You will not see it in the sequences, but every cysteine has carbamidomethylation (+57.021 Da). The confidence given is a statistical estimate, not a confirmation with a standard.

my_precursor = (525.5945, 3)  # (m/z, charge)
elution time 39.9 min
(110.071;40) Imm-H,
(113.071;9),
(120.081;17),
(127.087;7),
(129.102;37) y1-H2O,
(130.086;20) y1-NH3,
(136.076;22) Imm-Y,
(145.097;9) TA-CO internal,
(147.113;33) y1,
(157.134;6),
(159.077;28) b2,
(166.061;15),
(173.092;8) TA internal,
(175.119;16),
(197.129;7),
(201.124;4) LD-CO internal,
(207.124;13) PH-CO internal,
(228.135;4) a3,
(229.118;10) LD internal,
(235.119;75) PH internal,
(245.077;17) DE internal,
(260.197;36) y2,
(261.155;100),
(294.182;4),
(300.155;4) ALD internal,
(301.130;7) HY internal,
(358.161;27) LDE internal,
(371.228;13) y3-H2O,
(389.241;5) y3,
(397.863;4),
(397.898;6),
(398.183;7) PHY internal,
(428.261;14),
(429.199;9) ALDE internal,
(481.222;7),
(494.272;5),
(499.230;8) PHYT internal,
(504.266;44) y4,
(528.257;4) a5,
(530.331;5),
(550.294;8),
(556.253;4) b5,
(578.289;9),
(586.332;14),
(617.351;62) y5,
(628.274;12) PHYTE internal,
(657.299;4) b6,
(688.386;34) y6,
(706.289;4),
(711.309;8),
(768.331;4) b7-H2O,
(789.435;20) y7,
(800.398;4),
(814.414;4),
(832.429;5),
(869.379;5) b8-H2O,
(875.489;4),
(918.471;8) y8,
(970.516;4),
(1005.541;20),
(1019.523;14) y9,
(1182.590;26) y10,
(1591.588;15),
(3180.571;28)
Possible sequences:
1) SAPHYTETALDEIK [confident, 99%]
Modifications: none; Elemental formula: C69H107N17O25; Monoisotopic mass: 1573.7624 Da; Share of listed intensity explained: 66%; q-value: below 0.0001; Protein: non-specific serine/threonine protein kinase (A0A3Q0KEX1); Species: Schistosoma mansoni; Residues whose order the peaks leave open: S1-A2, P3-H4

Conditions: The sample was taken from Schistosoma mansoni. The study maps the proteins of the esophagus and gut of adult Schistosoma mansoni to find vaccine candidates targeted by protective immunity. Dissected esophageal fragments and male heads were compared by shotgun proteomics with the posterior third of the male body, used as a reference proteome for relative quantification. Experimental condition: material: esophageal fragment; time: adult, 45 days after mouse infection. The peptides come from proteins digested with trypsin.